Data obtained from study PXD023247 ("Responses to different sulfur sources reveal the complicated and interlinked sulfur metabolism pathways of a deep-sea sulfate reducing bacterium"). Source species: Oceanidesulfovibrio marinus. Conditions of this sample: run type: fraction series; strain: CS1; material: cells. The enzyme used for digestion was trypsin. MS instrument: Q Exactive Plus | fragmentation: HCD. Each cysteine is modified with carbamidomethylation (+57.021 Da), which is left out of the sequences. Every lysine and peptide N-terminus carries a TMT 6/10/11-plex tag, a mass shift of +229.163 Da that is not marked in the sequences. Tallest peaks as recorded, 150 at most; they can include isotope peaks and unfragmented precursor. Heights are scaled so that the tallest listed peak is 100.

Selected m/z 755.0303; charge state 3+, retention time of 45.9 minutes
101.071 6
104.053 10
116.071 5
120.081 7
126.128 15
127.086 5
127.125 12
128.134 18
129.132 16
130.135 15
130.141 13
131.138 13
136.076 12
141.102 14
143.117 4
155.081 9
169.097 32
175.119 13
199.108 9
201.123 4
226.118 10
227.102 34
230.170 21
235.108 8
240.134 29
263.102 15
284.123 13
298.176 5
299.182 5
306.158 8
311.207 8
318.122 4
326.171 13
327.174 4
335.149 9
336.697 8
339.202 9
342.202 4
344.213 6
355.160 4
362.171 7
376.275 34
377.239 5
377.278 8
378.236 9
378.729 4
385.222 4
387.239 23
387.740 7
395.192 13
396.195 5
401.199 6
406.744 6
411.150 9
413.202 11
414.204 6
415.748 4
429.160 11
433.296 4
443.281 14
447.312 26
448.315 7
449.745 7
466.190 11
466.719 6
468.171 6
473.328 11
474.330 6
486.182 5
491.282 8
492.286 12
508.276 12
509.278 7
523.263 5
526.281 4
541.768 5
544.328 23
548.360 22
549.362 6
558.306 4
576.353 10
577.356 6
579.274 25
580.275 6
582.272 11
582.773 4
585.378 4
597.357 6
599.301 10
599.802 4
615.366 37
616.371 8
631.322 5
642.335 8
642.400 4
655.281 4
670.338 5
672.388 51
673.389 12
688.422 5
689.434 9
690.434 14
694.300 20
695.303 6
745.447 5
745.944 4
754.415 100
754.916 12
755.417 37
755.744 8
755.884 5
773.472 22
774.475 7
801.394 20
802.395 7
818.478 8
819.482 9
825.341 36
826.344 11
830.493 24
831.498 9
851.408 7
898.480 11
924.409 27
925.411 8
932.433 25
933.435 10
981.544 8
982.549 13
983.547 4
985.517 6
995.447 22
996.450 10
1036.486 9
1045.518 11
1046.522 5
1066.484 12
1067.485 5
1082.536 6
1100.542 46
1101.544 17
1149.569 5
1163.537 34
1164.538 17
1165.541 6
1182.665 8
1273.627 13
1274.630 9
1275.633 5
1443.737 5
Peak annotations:
175.119: y1+
335.149: y2+
466.190: y3+
579.274: y4+
694.300: y5+
825.341: y6+
924.409: y7+
995.447: y8+
1066.484: y9+
1163.537: y10+
582.272: y10++
344.213: b1+
443.281: b2+
544.328: b3+
615.366: b4+
672.388: b5+
898.480: b7+
985.517: b8+
1100.542: b9+
318.122: y2-NH3+
597.357: b4-H2O+
1082.536: b9-H2O+
226.118: internal AGP
240.134: internal PAA
284.123: internal GPE
339.202: internal PAAV
355.160: internal AGPE
429.160: internal PESD
104.053: immonium M
230.170: cleaved tag
126.128: tag reporter
127.125: tag reporter
128.134: tag reporter
129.132: tag reporter
130.135: tag reporter
130.141: tag reporter
131.138: tag reporter
580.275: y4+ isotope
582.773: y10++ isotope
616.371: b4+ isotope
673.389: b5+ isotope
695.303: y5+ isotope
826.344: y6+ isotope
925.411: y7+ isotope
996.450: y8+ isotope
1067.485: y9+ isotope
1101.544: b9+ isotope
1164.538: y10+ isotope
1165.541: y10+ 2nd isotope
Interpretation: NVTAGPESDPAAVMDIMCR
P(correct): 99%
Mods: only the fixed ones
Chemical formula: C90[13C]4H156N25[15N]O32S3
Precursor neutral mass: 2262.069 Da
Order not shown by the fragments: P6-E7